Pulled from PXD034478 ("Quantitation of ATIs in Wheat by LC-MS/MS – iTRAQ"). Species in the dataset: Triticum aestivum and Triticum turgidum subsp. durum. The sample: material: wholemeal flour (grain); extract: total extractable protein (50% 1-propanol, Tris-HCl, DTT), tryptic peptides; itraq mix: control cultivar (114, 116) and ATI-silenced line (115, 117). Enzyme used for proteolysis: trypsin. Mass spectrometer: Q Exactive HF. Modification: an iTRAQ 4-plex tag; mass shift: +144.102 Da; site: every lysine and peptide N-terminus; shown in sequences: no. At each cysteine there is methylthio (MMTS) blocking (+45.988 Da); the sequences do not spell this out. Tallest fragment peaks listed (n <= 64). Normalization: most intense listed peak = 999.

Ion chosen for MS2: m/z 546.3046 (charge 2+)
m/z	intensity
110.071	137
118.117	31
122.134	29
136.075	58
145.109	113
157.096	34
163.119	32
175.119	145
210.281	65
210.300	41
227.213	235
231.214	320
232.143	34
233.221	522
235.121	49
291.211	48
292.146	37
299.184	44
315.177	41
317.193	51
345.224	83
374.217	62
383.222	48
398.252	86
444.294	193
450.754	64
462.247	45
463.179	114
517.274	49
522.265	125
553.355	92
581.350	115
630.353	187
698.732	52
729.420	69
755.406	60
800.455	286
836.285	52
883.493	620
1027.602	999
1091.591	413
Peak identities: 145.109 [cleaved tag]; 175.119 [y1]; 292.146 [b1]; 299.184 [y3-H2O]; 317.193 [y3]; 398.252 [b3-CH4SO]; 462.247 [b3]; 517.274 [y5]; 630.353 [y6]; 729.420 [y7]; 800.455 [y8]; 1091.591 [p]
Sequence: M(ox)AVLAEAAR - probable, 90%
Molecular formula: C43[13C]3H82N13[15N]O14S | Monoisotopic mass: 1090.5927 Da | Error: +1.8 ppm | Intensity explained: 26% | Bonds covered: 6 of 8 | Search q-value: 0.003 | Neutral mass: 1090.595 Da | Order not fixed by the main ion series: A5-E6